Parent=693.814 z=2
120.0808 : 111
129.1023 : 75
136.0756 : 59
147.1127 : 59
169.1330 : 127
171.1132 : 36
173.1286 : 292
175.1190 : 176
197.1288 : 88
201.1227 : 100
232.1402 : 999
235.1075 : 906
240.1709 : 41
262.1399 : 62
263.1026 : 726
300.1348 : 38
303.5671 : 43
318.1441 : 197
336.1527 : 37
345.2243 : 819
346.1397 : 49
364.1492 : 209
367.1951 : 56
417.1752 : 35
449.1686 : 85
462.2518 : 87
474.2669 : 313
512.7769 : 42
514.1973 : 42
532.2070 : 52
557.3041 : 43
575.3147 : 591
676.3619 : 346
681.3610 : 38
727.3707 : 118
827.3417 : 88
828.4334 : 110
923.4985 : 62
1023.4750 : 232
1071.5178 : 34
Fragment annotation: 175.1190 [y1+ +R], 232.1402 [y2+ +G], 345.2243 [y3+ +L], 474.2669 [y4+ +E], 575.3147 [y5+ +T], 676.3619 [y6+ +T], 1023.4750 [y9+ +PVC[+47.9847]], 263.1026 [b2+ +DF], 364.1492 [b3+ +T], 557.3041 [y5-H2O+], 346.1397 [b3-H2O+], 235.1075 [a2+], 336.1527 [a3+], 169.1330 [internal-PV-CO], 171.1132 [internal-LG], 197.1288 [internal-PV], 449.1686 [internal-TPVC[+47.9847]], 120.0808 [imm F]
Assignment: DFTPVC[+47.9847]TTELGR
ID confidence: good
Modifications: trioxidation on C6
Elemental formula: C57H91N15O23S
Theoretical neutral mass: 1385.6133 Da
Matched intensity: 77%
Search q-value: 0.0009
Protein match: Peroxiredoxin-6 (PRDX6, O77834)
Position in protein: 42-53
Protein's organism: Bos taurus
Measured neutral mass: 1385.613 Da
Order not fixed by the main ion series: D1-F2, P4-C6

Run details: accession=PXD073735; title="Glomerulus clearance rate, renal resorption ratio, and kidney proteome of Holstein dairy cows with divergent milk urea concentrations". The material is from Bos taurus. Experimental condition: strain: German Holstein; material: kidney cortex and medulla; medium: total mixed ration, 15% crude protein. Enzyme: trypsin. Run on Q Exactive HF.